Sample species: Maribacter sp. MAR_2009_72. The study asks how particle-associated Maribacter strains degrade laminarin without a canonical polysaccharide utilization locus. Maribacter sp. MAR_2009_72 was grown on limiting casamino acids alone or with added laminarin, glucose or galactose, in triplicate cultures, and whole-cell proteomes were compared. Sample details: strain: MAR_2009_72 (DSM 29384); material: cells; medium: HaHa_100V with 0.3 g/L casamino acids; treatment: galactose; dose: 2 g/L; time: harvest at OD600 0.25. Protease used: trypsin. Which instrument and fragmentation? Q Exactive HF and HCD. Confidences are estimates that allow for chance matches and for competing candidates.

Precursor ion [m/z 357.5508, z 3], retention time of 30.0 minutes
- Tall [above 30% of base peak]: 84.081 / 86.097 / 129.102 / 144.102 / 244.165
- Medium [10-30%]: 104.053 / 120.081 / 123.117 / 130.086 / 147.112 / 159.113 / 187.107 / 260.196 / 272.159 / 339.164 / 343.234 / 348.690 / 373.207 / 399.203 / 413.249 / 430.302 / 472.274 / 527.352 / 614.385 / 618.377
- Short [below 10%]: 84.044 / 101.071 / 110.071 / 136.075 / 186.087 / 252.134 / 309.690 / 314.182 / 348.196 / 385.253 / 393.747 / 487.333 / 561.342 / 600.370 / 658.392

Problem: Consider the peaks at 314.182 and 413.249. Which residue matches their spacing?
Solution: Delta = 99.067; match: valine (V) (residue mass 99.068).

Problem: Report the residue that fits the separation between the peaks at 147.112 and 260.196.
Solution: Gap of 113.084 observed, consistent with residue mass 113.084 for leucine or isoleucine (L/I).

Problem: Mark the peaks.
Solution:
  147.112 y1 +K
  260.196 y2 +I
  430.302 y4 +GL
  561.342 y5 +M
  658.392 y6 +P
  314.182 b3 +KGQ
  413.249 b4 +V
  129.102 y1-18
  130.086 y1-17
  385.253 a4
  399.203 internal PMGL
  84.044 imm. Q-17
  84.081 imm. K-17
  86.097 imm. L/I
  101.071 imm. Q
  104.053 imm. M

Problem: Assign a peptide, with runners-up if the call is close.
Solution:
1. KGQVPMGLIK: very high